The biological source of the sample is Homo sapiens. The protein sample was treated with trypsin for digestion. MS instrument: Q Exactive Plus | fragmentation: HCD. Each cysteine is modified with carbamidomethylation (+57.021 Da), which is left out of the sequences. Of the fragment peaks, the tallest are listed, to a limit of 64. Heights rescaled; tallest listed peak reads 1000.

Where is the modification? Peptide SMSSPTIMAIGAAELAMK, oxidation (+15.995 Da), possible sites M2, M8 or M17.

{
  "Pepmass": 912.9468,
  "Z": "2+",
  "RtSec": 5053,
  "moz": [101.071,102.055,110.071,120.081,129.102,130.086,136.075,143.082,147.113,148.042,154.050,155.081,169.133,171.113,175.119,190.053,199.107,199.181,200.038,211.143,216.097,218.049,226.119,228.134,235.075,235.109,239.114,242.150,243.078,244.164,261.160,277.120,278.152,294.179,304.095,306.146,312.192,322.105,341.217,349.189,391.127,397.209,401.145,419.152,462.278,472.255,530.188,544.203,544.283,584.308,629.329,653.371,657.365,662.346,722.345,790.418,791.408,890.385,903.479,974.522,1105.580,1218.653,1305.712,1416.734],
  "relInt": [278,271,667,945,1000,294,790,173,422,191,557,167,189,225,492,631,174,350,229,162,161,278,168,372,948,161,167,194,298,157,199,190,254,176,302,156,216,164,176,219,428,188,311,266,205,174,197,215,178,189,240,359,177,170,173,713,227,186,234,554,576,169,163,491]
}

M2 bears the modification, and the peptide is SM(ox)SSPTIMAIGAAELAMK. The site that agrees with b2 at 235.075, y11 at 1105.580 and y14 at 1416.734 is M2 and not M8. Agreement with b2 at 235.075, y8 at 790.418 and y11 at 1105.580 is found for M2 but not for M17.

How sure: 0.99
Fragment annotation: {"129.102": "y1-H2O", "235.075": "b2", "790.418": "y8", "1105.580": "y11", "974.522": "y10", "1416.734": "y14", "391.127": "b4-H2O", "147.113": "y1", "304.095": "b3-H2O", "130.086": "y1-NH3", "102.055": "imm(E)", "278.152": "y2", "349.189": "y3", "312.192": "int. PTI", "462.278": "y4", "242.150": "int. AIG", "544.283": "y11-H2O²⁺", "294.179": "int. PTI-H2O", "662.346": "y6", "1218.653": "y12", "322.105": "b3"}